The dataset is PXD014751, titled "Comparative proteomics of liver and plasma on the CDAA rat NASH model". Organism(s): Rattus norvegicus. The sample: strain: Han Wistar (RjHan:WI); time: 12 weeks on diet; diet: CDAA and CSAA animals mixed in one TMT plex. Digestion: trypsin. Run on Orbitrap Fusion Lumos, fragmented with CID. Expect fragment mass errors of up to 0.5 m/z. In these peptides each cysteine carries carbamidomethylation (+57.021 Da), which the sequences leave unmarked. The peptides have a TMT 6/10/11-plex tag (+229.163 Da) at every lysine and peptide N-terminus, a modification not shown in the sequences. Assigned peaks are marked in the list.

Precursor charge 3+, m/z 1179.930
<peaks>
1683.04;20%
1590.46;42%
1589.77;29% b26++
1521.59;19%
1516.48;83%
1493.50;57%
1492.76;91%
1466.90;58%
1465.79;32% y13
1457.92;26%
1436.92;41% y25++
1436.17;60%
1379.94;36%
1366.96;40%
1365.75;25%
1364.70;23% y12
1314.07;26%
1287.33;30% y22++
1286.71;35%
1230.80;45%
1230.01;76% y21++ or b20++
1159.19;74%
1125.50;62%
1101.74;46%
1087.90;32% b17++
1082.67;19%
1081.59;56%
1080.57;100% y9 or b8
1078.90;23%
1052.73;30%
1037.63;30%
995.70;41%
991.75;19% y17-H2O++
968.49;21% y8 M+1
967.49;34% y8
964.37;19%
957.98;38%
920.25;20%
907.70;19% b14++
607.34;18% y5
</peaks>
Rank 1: NHQGVSLDPTFLFQCVTGNIICSIVFGER
Conf.: 90%
PTMs: only the fixed ones; Theoretical neutral mass: 3536.7747 Da; Matched intensity: 30%; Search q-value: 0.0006; Taxon: Rattus norvegicus; Precursor neutral mass: 3536.768 Da; Residues the ladder does not order: N1-G4, V5-L7, D8-Q14, C15-V16, G18-I21, C22-I24, V25-F26, G27-R29